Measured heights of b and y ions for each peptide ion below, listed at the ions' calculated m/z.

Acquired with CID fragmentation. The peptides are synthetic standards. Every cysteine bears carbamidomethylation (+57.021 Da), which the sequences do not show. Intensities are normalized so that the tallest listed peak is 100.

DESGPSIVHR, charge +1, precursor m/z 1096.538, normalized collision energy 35
312.178	1	y2
411.246	1	y3
486.183	1	b5
524.330	1	y4
573.215	1	b6
686.299	1	b7
708.415	3	y6
765.437	4	y7
785.368	2	b8
852.469	45	y8
922.427	13	b9
981.511	100	y9

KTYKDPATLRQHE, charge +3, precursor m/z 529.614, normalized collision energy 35
148.060	1	y1
197.110	1	b3^2+
207.093	1	y3^2+
230.150	1	b2
261.158	1	b4^2+
285.119	2	y2
285.143	2	y4^2+
318.671	1	b5^2+
341.685	2	y5^2+
367.198	1	b6^2+
392.209	5	y6^2+
393.213	4	b3
402.716	10	b7^2+
413.178	3	y3
453.240	3	b8^2+
476.254	100	y8^2+
521.308	9	b4
533.767	2	y9^2+
569.279	4	y4
587.833	3	b10^2+
597.815	10	y10^2+
636.335	26	b5
651.862	5	b11^2+
679.347	29	y11^2+
682.363	5	y5
720.391	33	b12^2+
729.870	42	y12^2+
733.388	1	b6
783.411	11	y6
804.425	2	b7
854.448	1	y7
905.473	1	b8
951.501	11	y8
1018.557	1	b9
1066.528	3	y9
1174.658	1	b10
1194.623	1	y10

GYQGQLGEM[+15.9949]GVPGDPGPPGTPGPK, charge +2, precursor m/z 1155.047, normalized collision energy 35
349.151	1	b3
398.240	7	y4
406.172	1	b4
499.287	1	y5
534.231	1	b5
538.772	1	y12^2+
556.309	1	y6
587.299	1	y13^2+
647.315	3	b6
653.362	2	y7
665.344	1	y15^2+
704.336	1	b7
750.414	7	y8
807.436	2	y9
833.379	2	b8
888.435	3	y19^2+
904.489	100	y10
952.465	1	y20^2+
980.414	4	b9
1019.516	4	y11
1037.436	4	b10
1045.005	1	y22^2+
1076.537	2	y12
1136.504	56	b11
1173.590	87	y13
1233.557	1	b12
1272.658	2	y14
1290.578	1	b13
1329.680	5	y15
1405.605	30	b14
1476.715	3	y16
1502.658	1	b15
1559.679	2	b16
1605.758	1	y17
1656.732	1	b17
1662.779	4	y18
1753.785	1	b18
1775.863	1	y19
1810.807	1	b19
1911.854	1	b20

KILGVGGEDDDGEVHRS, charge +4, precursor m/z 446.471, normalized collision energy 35
178.139	1	b3^2+
200.109	1	y3^2+
206.650	1	b4^2+
242.186	4	b2
249.643	1	y4^2+
256.184	1	b5^2+
262.151	1	y2
267.128	1	y7^3+
284.694	3	b6^2+
305.470	1	y8^3+
313.205	3	b7^2+
314.164	1	y5^2+
342.675	4	y6^2+
343.813	5	y9^3+
355.270	5	b3
386.827	6	y10^3+
399.210	1	y3
400.188	9	y7^2+
412.292	15	b4
424.841	100	y12^3+
457.702	13	y8^2+
457.864	13	y13^3+
476.871	8	y14^3+
492.753	1	b10^2+
498.278	1	y4
507.911	1	b15^3+
511.360	37	b5
514.566	3	y15^3+
515.215	71	y9^2+
550.267	1	b11^2+
552.260	3	y16^3+
559.945	6	b16^3+
568.382	9	b6
578.778	1	b12^2+
579.737	14	y10^2+
608.247	11	y11^2+
625.403	4	b7
636.758	24	y12^2+
643.299	1	b13^2+
684.342	1	y6
686.292	1	y13^2+
714.803	1	y14^2+
754.446	1	b8
761.363	1	b15^2+
771.345	1	y15^2+
799.369	1	y7
839.413	1	b16^2+
869.473	1	b9
914.396	1	y8
1099.527	1	b11

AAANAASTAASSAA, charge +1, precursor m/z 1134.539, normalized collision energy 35
399.199	2	b5
470.236	2	b6
477.230	1	y6
557.268	1	b7
578.278	2	y7
658.315	8	b8
665.310	5	y8
729.353	23	b9
736.347	4	y9
800.390	35	b10
807.384	2	y10
887.422	34	b11
921.427	14	y11
974.454	36	b12
992.464	17	y12
1045.491	100	b13
1063.501	1	y13

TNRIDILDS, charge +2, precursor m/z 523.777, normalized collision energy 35
216.098	1	b2
221.077	21	y2
243.145	1	b4^2+
300.659	1	b5^2+
334.161	9	y3
357.201	2	b6^2+
372.199	4	b3
413.743	7	b7^2+
416.232	1	y7^2+
447.245	3	y4
471.256	100	b8^2+
473.254	1	y8^2+
485.283	6	b4
562.272	2	y5
600.310	9	b5
675.356	2	y6
713.394	34	b6
826.478	52	b7
831.457	1	y7
941.505	4	b8
945.500	1	y8

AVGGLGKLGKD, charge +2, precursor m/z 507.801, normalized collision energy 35
171.113	9	b2
228.134	7	b3
262.140	6	y2
285.156	5	b4
292.182	1	b7^2+
309.184	1	y6^2+
319.161	7	y3
365.727	5	y7^2+
377.235	5	b9^2+
394.237	13	y8^2+
398.240	14	b5
422.748	100	y9^2+
432.245	18	y4
441.282	29	b10^2+
455.261	7	b6
472.282	24	y10^2+
560.340	3	y5
583.356	4	b7
617.362	43	y6
696.440	9	b8
730.446	9	y7
753.462	9	b9
787.467	9	y8
844.489	57	y9
881.557	3	b10
943.557	1	y10

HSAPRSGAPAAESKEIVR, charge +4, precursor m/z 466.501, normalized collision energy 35
137.597	1	y2^2+
148.571	1	b3^2+
175.119	8	y1
194.139	1	y3^2+
197.098	1	b4^2+
215.475	1	y5^3+
225.098	8	b2
244.485	1	y6^3+
255.465	1	b8^3+
274.187	5	y2
275.148	3	b5^2+
287.499	1	y7^3+
296.135	2	b3
311.178	1	y8^3+
311.495	1	b10^3+
318.664	1	b6^2+
322.708	7	y5^2+
335.174	1	b11^3+
347.175	1	b7^2+
366.224	1	y6^2+
378.188	1	b12^3+
382.694	7	b8^2+
387.271	19	y3
393.188	1	b4
407.199	2	b13^3+
431.220	6	b9^2+
449.897	1	b14^3+
466.738	3	b10^2+
502.257	38	b11^2+
516.314	74	y4
523.290	6	y15^3+
530.606	2	b16^3+
550.309	10	y10^2+
563.629	3	b17^3+
566.778	58	b12^2+
575.980	100	y17^3+
585.828	2	y11^2+
610.294	17	b13^2+
614.338	2	y12^2+
636.321	1	b6
644.409	10	y5
657.854	3	y13^2+
674.342	4	b14^2+
693.343	1	b7
731.441	12	y6
735.905	1	y14^2+
738.863	1	b15^2+
764.380	4	b8
784.431	1	y15^2+
795.405	2	b16^2+
860.484	3	y7
861.433	1	b9
863.466	1	y17^2+
931.521	1	y8
932.470	1	b10
1002.558	1	y9
1003.507	1	b11
1099.611	1	y10
1132.549	1	b12
1219.581	1	b13
1227.669	1	y12

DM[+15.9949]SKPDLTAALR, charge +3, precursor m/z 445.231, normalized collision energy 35
175.119	4	y1
180.124	1	y3^2+
215.642	11	y4^2+
239.602	1	b4^2+
263.070	18	b2
266.166	22	y5^2+
288.128	17	b5^2+
288.203	17	y2
322.708	4	y6^2+
345.642	6	b6^2+
350.102	4	b3
359.240	62	y3
380.222	2	y7^2+
402.184	25	b7^2+
428.748	12	y8^2+
430.277	100	y4
452.708	10	b8^2+
478.197	5	b4
488.226	14	b9^2+
492.795	7	y9^2+
523.745	4	b10^2+
531.325	40	y5
536.311	57	y10^2+
575.249	1	b5
580.287	1	b11^2+
609.829	2	y11^2+
644.409	4	y6
690.276	10	b6
759.436	1	y7
803.360	15	b7
856.489	7	y8
904.408	3	b8
975.445	1	b9
1046.482	1	b10

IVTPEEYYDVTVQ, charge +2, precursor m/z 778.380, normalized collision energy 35
246.145	2	y2
314.207	3	b3
347.193	6	y3
411.260	1	b4
446.261	2	y4
540.303	4	b5
561.288	10	y5
669.345	13	b6
724.351	100	y6
832.409	36	b7
887.415	16	y7
995.472	18	b8
1016.457	2	y8
1110.499	4	b9
1145.500	1	y9
1209.567	30	b10
1242.552	4	y10
1310.615	12	b11
1409.683	53	b12

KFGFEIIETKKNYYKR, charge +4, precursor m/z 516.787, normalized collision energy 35
156.097	1	y3^3+
175.119	4	y1
233.642	1	y3^2+
276.171	1	b2
291.164	1	y6^3+
303.214	2	y2
305.155	1	b5^2+
315.174	1	y4^2+
333.192	1	b3
333.863	1	y7^3+
361.697	2	b6^2+
367.545	18	y8^3+
372.195	4	y5^2+
410.559	5	y9^3+
418.239	1	b7^2+
436.243	11	y6^2+
441.255	1	b11^3+
448.254	49	y10^3+
466.277	4	y3
479.270	1	b12^3+
480.261	5	b4
482.761	1	b8^2+
485.949	25	y11^3+
500.290	8	y7^2+
528.963	3	y12^3+
533.284	2	b9^2+
533.624	2	b13^3+
550.814	26	y8^2+
577.986	8	y13^3+
597.332	72	b10^2+
609.303	19	b5
615.336	100	y9^2+
629.341	3	y4
630.677	6	b15^3+
661.379	3	b11^2+
671.878	85	y10^2+
718.401	1	b12^2+
722.387	32	b6
728.420	21	y11^2+
743.383	5	y5
792.941	16	y12^2+
835.471	4	b7
866.475	10	y13^2+
871.478	3	y6
881.464	5	b14^2+
894.986	10	y14^2+
964.514	3	b8
999.573	1	y7
1065.562	1	b9
1100.621	1	y8
1193.656	1	b10
1229.664	1	y9

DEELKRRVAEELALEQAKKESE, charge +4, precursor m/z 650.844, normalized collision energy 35
231.126	1	y6^3+
235.092	3	y2
245.077	2	b2
257.805	1	b6^3+
308.153	1	b5^2+
316.826	1	y8^3+
342.861	1	b8^3+
346.185	3	y6^2+
364.135	1	y3
366.540	1	b9^3+
374.119	1	b3
378.200	1	y10^3+
386.203	1	b6^2+
409.554	1	b10^3+
410.214	5	y7^2+
452.569	2	b11^3+
464.254	2	b7^2+
474.735	4	y8^2+
487.203	1	b4
490.263	2	b12^3+
492.230	8	y4
501.923	1	y13^3+
513.788	5	b8^2+
513.942	5	b13^3+
525.602	1	y14^3+
531.277	4	y9^2+
549.307	2	b9^2+
551.637	1	b14^3+
558.625	3	y15^3+
566.796	2	y10^2+
594.651	5	b15^3+
613.828	11	b10^2+
615.298	2	b5
620.325	14	y5
637.337	7	b16^3+
661.016	3	b17^3+
662.692	2	y17^3+
678.349	17	b11^2+
687.859	2	y12^2+
691.362	16	y6
703.715	2	b18^3+
705.390	5	y18^3+
734.891	24	b12^2+
743.085	5	y19^3+
746.413	9	b19^3+
752.380	3	y13^2+
770.410	100	b13^2+
771.400	23	b6
787.899	2	y14^2+
818.438	30	b21^3+
819.421	15	y7
826.952	64	b14^2+
837.433	4	y15^2+
891.473	67	b15^2+
915.484	1	y16^2+
927.501	1	b7
948.463	5	y8
955.503	14	b16^2+
991.021	12	b17^2+
993.534	1	y17^2+
1026.569	1	b8
1055.069	6	b18^2+
1057.582	1	y18^2+
1061.547	1	y9
1097.606	1	b9
1132.584	1	y10
1178.645	1	y20^2+
1226.649	1	b10
1243.167	1	y21^2+
1245.668	1	y11
1355.691	1	b11
1374.711	1	y12
1539.812	1	b13

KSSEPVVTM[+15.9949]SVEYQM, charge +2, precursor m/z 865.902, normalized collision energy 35
278.117	3	y2
303.166	1	b3
364.203	1	b7^2+
432.209	12	b4
441.180	9	y3
488.244	4	b9^2+
529.262	1	b5
570.223	12	y4
581.295	4	b11^2+
628.330	27	b6
645.816	10	b12^2+
669.291	8	y5
727.348	96	b13^2+
727.398	96	b7
756.323	13	y6
791.377	100	b14^2+
828.446	15	b8